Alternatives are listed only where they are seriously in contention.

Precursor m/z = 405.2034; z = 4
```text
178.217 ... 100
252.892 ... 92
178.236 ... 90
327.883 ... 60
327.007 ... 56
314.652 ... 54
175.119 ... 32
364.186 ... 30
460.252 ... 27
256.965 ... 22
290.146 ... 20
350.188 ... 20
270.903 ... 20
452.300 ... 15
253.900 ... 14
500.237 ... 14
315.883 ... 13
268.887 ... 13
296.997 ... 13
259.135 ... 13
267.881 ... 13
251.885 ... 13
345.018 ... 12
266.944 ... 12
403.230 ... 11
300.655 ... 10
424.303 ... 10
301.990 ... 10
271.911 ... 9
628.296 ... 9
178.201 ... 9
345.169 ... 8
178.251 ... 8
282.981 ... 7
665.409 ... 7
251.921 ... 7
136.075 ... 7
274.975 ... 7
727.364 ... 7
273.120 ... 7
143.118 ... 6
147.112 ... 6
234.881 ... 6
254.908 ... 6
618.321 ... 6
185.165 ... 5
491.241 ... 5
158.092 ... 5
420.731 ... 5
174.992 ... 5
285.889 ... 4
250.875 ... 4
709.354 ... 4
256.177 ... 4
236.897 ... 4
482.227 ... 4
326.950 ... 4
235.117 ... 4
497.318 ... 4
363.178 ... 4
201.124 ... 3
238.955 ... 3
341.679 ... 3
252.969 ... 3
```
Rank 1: HPQHQVIASC(cam)GLDR
Assignment confidence: near certain
PTMs: carbamidomethylation on C10
Formula: C67H108N24O21S
Calculated monoisotopic mass: 1616.7842 Da
Mass error: +0.2 ppm
Intensity explained: 24%
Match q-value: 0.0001
Stretches of unproven order: H1-P2, A8-C10
Interpreted peaks: 158.092 -> y1-NH3 | 175.119 -> y1 | 235.117 -> b2 | 273.120 -> y2-NH3 | 290.146 -> y2 | 314.652 -> b5²⁺ | 345.169 -> b3-H2O | 363.178 -> b3 | 364.186 -> b6²⁺ | 403.230 -> y3 | 420.731 -> b7²⁺ | 460.252 -> y4 | 482.227 -> b4-H2O | 500.237 -> b4 | 628.296 -> b5 | 709.354 -> b6-H2O | 727.364 -> b6

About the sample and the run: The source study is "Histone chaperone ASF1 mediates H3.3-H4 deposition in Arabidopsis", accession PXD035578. The sample comes from Arabidopsis thaliana. Conditions of this sample: strain: Col-0; method: IP-MS, 140 min gradient, Orbitrap. Cleaved with trypsin. The experiment used HCD for fragmentation.